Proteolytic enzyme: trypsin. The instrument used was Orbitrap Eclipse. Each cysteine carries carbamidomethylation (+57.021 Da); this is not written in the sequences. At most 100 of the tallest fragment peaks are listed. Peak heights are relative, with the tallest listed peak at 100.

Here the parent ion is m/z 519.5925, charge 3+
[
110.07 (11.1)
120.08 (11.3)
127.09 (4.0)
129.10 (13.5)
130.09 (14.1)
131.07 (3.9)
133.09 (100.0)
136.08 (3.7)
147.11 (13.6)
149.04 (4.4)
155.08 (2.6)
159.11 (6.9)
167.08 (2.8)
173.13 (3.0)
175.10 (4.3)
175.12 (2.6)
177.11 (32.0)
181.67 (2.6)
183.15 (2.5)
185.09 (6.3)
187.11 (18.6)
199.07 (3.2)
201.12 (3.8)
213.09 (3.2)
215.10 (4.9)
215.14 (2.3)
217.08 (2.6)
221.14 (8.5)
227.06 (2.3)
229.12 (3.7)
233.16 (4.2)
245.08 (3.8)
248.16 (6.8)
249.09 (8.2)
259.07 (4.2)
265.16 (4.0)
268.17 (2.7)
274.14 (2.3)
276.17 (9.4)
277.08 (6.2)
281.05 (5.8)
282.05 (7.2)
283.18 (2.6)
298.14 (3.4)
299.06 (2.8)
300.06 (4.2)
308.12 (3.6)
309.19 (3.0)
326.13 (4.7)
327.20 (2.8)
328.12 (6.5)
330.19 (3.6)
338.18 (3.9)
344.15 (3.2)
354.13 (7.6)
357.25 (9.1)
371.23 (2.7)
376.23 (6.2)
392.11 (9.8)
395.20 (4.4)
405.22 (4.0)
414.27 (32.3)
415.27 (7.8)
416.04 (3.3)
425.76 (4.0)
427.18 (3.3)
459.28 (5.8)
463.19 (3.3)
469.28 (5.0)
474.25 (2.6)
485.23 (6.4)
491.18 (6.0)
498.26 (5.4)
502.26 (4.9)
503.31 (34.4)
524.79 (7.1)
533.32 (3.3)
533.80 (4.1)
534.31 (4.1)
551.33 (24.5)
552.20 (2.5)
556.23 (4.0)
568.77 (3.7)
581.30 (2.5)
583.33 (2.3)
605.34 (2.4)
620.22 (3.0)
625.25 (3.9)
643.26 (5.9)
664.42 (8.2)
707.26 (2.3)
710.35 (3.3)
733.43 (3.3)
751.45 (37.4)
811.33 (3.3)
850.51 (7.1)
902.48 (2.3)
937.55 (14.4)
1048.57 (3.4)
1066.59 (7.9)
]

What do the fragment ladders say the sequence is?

The precursor has m/z 519.5925 and charge 3+, which gives a neutral mass of 1555.756 Da.

Beginning at water plus a proton (19.018), read the y ions from the C-terminus:
y1 147.11: +128.09 = K
y3 357.25: +210.14 = perhaps L/I + P (order unknown)
y4 414.27: +57.02 = G
y5 551.33: +137.06 = H
y6 664.42: +113.09 = L/I
y7 751.45: +87.03 = S
y8 850.51: +99.06 = V
y9 937.55: +87.04 = S
y10 1066.59: +129.04 = E
Mass difference, last y ion to MH+: 490.17 = an open gap

b ions, from the N-terminus, starting at a proton (1.007):
b2 277.08: +276.07 = perhaps E + M(+15.99) (order unknown)
b3 392.11: +115.03 = D
b4 491.18: +99.07 = V
b5 620.22: +129.04 = E
b6 707.26: +87.04 = S

Together the steps give [gap 276.07]DVESVSLHG[gap 210.14]K, with each open stretch written as its mass. Mass does not tell L from I, so L stands for either.

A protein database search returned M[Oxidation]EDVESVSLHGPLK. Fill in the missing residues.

- M[Oxidation]E: calculated 276.078, observed 276.07
- PL: calculated 210.137, observed 210.14
The peptide's calculated mass is 1555.755 Da.

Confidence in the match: very strong, 99%
Peak assignments:
- y7, 751.45
- y4, 414.27
- y5, 551.33
- y9, 937.55
- y1-17, 130.09
- y1, 147.11
- y1-18, 129.10
- imm. H, 110.07
- b3, 392.11
- y5^2, 276.17
- y3, 357.25
- a2, 249.09
- y6, 664.42
- y10, 1066.59
- y8, 850.51
- y10-18^2, 524.79
- b3-64, 328.12
- b2, 277.08
- y7^2, 376.23
- b4, 491.18
- b6-64, 643.26
- parent-64^3, 498.26
- y9^2, 469.28
- internal EDV-18, 326.13
- internal SLHG, 395.20
- b2-18, 259.07
- y5-17, 534.31
- y10^2, 533.80
- b5-64, 556.23
- internal LHGP, 405.22
- y8^2, 425.76
- internal SLH, 338.18
- y10-18, 1048.57
- a4, 463.19
- y7-18, 733.43
- b4-64, 427.18
- internal EDV, 344.15
- b2-64, 213.09
- b5, 620.22
- internal GPL, 268.17
- b6, 707.26
- y11^2, 583.33